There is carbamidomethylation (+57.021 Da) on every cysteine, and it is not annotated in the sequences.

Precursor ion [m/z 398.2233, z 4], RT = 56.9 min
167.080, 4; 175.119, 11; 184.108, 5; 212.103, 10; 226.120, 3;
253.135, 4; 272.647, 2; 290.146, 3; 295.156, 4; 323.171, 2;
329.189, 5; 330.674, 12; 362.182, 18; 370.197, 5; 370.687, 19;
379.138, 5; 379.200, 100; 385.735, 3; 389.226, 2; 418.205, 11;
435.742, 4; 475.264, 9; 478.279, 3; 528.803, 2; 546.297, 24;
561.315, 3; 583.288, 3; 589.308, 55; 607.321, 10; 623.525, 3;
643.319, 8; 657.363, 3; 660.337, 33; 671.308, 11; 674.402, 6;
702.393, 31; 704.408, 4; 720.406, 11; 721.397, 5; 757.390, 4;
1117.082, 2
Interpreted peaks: y1+ at 175.119, y2+ at 290.146, y3+ at 418.205, y4+ at 546.297, y5+ at 660.337, y5++ at 330.674, y6+ at 757.390, y6++ at 379.200, y6+++ at 253.135, y7++ at 435.742, b5+ at 607.321, b6+ at 720.406, y5-NH3+ at 643.319, y6-H2O++ at 370.197, y6-NH3++ at 370.687, b3-H2O+ at 362.182, b4-H2O+ at 475.264, b5-H2O+ at 589.308, b5-H2O++ at 295.156, b6-H2O+ at 702.393, int PN-CO at 184.108, int PN at 212.103, int LHIN at 478.279
Shortlist: {"ELHINIIPNKQDR": "50%", "ELHINLIPNKQDR": "50%"}

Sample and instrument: The sample was sourced from Cricetulus griseus. Sample details: strain: CHO-K1 (monoclonal antibody producing); material: cells; medium: SFM-II; treatment: 37 °C (no shift). The protein sample was treated with trypsin for digestion. The instrument in this experiment was Orbitrap Eclipse; ions were fragmented by HCD.